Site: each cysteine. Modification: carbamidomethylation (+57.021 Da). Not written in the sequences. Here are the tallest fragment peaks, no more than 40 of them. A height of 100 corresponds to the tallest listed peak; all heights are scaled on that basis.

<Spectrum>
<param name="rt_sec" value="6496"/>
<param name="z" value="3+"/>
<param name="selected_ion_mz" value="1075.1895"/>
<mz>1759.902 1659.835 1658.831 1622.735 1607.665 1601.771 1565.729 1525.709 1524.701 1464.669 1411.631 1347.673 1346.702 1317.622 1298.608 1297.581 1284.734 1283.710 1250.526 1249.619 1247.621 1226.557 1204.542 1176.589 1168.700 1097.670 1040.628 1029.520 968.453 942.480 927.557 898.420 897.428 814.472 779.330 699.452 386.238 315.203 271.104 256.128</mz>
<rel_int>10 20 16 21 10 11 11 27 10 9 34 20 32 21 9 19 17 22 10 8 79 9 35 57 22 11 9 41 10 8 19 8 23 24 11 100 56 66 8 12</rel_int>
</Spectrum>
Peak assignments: y3 315.203 | y4 386.238 | y9 942.480 | y10 1029.520 | y11 1176.589 | y12 1247.621 | y13 1346.702 | y17 1658.831 | y18 1759.902 | b12 1204.542 | b13 1317.622 | b15 1565.729 | b6-NH3++ 256.128 | y17 iso1 1659.835
Peptide call: AAEKAGLEGFDDIFTGPSAVAFSNEDVVAPAK
ID confidence: 0.90
Chemical formula: C144H219N35O49
Monoisotopic mass: 3222.5721 Da
Share of listed intensity explained: 49%
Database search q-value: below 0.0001
Organism: Streptococcus mutans
Order taken from the database: A1-D12, G16-A19, N24-V28, P30-K32

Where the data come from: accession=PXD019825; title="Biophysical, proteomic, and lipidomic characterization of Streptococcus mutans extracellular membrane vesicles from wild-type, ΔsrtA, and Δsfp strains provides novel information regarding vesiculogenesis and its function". Sample origin: Streptococcus mutans serotype C. Conditions of this sample: material: cytoplasmic membrane; medium: Terleckyj defined medium; genotype: sfp deletion. The protease here was trypsin. The data come from Q Exactive HF.